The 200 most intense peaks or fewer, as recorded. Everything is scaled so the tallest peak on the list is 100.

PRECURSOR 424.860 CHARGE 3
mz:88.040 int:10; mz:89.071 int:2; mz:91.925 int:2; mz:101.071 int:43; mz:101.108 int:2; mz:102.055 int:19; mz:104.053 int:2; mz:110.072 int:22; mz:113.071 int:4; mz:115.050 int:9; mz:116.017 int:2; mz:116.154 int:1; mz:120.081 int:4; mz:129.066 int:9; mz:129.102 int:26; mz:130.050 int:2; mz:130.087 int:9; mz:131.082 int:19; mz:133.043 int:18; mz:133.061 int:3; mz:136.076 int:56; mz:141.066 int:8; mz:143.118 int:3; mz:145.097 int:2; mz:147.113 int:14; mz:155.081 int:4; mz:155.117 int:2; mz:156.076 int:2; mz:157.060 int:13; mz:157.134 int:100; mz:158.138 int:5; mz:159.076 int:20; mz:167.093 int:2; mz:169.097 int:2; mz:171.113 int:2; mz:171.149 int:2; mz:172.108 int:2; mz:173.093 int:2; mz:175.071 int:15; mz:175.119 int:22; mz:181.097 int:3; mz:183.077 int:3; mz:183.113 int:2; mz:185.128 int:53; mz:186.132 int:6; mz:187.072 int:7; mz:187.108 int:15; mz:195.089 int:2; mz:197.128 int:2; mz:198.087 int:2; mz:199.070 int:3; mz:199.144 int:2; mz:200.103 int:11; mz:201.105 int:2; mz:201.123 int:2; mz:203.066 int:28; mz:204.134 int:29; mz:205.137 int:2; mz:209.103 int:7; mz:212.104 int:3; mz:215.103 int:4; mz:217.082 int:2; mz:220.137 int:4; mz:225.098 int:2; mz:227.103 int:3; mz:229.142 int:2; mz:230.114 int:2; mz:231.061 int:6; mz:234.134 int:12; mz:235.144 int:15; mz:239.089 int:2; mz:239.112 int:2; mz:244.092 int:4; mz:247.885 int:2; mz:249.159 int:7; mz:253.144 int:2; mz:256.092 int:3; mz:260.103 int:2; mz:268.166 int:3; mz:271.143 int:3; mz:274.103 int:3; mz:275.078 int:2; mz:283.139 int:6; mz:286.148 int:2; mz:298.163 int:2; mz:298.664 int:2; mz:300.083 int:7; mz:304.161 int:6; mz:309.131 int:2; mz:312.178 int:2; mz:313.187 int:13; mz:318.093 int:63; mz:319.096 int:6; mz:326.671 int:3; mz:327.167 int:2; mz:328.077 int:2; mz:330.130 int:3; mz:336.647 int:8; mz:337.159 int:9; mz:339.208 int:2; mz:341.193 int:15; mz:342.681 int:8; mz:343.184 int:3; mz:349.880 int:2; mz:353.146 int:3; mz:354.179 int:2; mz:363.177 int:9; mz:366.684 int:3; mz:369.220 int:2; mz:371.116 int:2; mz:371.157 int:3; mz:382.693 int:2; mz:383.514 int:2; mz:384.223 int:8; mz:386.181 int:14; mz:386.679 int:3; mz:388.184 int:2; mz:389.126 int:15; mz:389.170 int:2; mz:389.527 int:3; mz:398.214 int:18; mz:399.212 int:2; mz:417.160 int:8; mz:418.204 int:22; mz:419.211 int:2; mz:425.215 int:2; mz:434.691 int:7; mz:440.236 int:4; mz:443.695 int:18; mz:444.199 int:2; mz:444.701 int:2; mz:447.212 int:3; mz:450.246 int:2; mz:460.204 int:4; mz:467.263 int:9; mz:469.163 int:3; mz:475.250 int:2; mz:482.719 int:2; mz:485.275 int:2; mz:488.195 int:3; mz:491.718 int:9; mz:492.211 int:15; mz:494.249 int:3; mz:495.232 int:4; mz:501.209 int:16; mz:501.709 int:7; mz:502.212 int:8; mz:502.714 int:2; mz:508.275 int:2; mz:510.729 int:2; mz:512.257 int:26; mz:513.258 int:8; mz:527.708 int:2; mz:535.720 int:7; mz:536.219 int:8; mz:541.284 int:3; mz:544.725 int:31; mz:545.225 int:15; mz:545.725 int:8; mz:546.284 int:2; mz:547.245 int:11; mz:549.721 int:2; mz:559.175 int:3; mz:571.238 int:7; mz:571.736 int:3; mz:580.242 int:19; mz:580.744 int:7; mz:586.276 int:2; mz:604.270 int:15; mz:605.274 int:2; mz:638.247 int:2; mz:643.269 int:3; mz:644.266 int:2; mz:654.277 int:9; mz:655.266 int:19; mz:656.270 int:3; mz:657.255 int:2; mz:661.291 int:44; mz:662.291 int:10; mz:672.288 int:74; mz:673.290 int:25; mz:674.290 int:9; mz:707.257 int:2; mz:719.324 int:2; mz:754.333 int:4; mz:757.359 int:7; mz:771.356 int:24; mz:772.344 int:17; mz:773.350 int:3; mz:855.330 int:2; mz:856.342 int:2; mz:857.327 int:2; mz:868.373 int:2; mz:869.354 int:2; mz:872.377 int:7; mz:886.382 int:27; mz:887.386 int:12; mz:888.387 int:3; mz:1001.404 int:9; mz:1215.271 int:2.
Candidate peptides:
#1 LASDDVC(cam)NGHGK, 0.99
Modified residues: carbamidomethylation on C7; Molecular formula: C50H81N17O20S; Theoretical neutral mass: 1271.5564 Da; Matched intensity: 59%; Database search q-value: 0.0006; Measured neutral mass: 1271.558 Da; Termini: one end was not made by the enzyme; Stretches of unproven order: none
Identified fragments:
88.04	immonium D
101.11	immonium K
110.07	immonium H
129.10	y(1)-H2O
130.09	y(1)-NH3
131.08	int AS-CO
133.04	immonium C(cam)
141.07	int AS-H2O
147.11	y(1)
157.13	a(2)
158.14	a(2) M+1
159.08	int AS
167.09	int GH-CO
175.07	int SD-CO
185.13	b(2)
186.13	b(2) M+1
187.11	y(2)-NH3
195.09	int GH
203.07	int SD
204.13	y(2)
205.14	y(2) M+1
215.10	int DV
231.06	int DD
256.09	int ASD-H2O
274.10	int ASD
300.08	int SDD-H2O
309.13	int NGH
318.09	int SDD
319.10	int SDD M+1
330.13	int DDV
336.65	y(6)++
341.19	y(3)
386.18	y(7)++
386.68	y(7)++ M+1
398.21	y(4)
417.16	int SDDV
434.69	y(8)-H2O++
443.70	y(8)++
444.20	y(8)++ M+1
444.70	y(8)++ M+2
469.16	int C(cam)NGH
495.23	y(5)-NH3
501.21	y(9)++
501.71	y(9)++ M+1
502.21	y(9)++ M+2
502.71	y(9)++ M+3
512.26	y(5)
513.26	y(5) M+1
535.72	y(10)-H2O++
536.22	y(10)-H2O++ M+1
544.73	y(10)++
545.23	y(10)++ M+1
545.73	y(10)++ M+2
571.24	y(11)-H2O++
571.74	y(11)-H2O++ M+1
580.24	y(11)++
580.74	y(11)++ M+1
655.27	y(6)-NH3
656.27	y(6)-NH3 M+1
672.29	y(6)
673.29	y(6) M+1
674.29	y(6) M+2
754.33	y(7)-NH3
771.36	y(7)
868.37	y(8)-H2O
869.35	y(8)-NH3
886.38	y(8)
887.39	y(8) M+1
888.39	y(8) M+2
1001.40	y(9)

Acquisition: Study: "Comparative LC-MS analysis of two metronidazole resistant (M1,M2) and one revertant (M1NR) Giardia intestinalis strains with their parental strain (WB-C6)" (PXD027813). Material from Giardia lamblia ATCC 50803 was analysed. The sample: material: trophozoite cells; medium: TYI-S-33; strain: WB-C6; genotype: parental, metronidazole sensitive. Proteolysis was carried out with trypsin. Acquired on Q Exactive Plus with HCD.